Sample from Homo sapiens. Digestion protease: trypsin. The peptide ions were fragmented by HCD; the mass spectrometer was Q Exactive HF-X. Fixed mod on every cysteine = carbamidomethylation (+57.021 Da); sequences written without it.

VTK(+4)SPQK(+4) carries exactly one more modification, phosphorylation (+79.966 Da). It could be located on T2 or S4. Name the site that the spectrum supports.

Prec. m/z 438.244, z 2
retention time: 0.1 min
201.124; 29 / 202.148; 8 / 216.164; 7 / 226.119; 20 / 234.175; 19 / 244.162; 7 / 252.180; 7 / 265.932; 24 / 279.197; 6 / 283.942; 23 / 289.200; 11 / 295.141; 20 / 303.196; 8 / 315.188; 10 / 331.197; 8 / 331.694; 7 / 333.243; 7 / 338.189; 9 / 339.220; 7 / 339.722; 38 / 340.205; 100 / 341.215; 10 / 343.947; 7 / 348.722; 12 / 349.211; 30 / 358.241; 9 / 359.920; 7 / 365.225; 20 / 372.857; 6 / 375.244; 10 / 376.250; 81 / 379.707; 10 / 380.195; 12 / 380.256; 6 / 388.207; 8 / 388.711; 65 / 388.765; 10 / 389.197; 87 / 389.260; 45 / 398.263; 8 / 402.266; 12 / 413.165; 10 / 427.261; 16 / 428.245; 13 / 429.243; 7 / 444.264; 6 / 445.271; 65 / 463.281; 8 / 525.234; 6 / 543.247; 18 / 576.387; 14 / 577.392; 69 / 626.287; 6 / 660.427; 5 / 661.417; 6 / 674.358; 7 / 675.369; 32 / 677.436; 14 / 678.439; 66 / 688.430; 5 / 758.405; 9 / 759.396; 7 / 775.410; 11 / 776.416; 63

The ion evidence from b2+ at 201.124, y4+ at 543.247 and y5+ at 675.369 matches a modified S4 and not a modification on T2. The site is S4, that is, VTK(+4)S(ph)PQK(+4).

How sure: 99%
Peak identities:
- 201.12: b2+
- 216.16: internal-TK(+4)-H2O
- 226.12: internal-PQ
- 234.18: internal-TK(+4)
- 279.20: y2+
- 289.20: y5-H3PO4++
- 333.24: b3+
- 338.19: y5++
- 339.72: y6-H3PO4++
- 358.24: y3-H2O+
- 376.25: y3+
- 379.71: y6-H2O++
- 380.20: y6-NH3++
- 388.71: y6++
- 389.26: parent-H3PO4++
- 402.27: b4-H3PO4+
- 429.24: parent-H2O++
- 445.27: y4-H3PO4+
- 525.23: y4-H2O+
- 543.25: y4+
- 577.39: y5-H3PO4+
- 675.37: y5+
- 678.44: y6-H3PO4+
- 758.41: y6-H2O+
- 759.40: y6-NH3+
- 776.42: y6+